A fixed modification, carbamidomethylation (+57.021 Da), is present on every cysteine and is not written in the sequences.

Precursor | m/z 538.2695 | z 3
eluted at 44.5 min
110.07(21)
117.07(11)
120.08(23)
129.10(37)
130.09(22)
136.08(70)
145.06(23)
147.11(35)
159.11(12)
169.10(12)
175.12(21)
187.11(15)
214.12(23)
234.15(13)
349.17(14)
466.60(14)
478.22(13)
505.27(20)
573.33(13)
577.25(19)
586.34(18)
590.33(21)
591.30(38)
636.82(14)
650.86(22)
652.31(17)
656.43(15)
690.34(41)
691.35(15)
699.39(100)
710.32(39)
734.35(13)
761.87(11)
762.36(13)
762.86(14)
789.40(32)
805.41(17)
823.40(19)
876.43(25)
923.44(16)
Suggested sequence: KVAQYM[Oxidation]ADVLEDSK
Posterior probability: 99%
Not ruled out: none found
Mods: oxidation on M6; Theoretical neutral mass: 1611.7814 Da; Precursor mass error: +3.2 ppm; Share of listed intensity explained: 40%; Cleavages seen: 9 of 13; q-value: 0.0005
Fragment ions: 147.11 (y1), 234.15 (y2), 349.17 (y3), 478.22 (y4), 591.30 (y5), 805.41 (y7), 876.43 (y8), 590.33 (b5), 923.44 (b8), 690.34 (b12++), 129.10 (y1-H2O), 130.09 (y1-NH3), 734.35 (y13-NH3++), 136.08 (Imm-Y)

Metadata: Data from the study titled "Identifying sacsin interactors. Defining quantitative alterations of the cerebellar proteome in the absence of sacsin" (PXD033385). Species listed for the study: Homo sapiens and Mus musculus. Sample details: strain: C57BL/6; material: cerebellum; genotype: wild type; extract: whole tissue lysate (8 M urea); method: Orbitrap Exploris 480. Proteins were digested with trypsin. Dissociation method: HCD.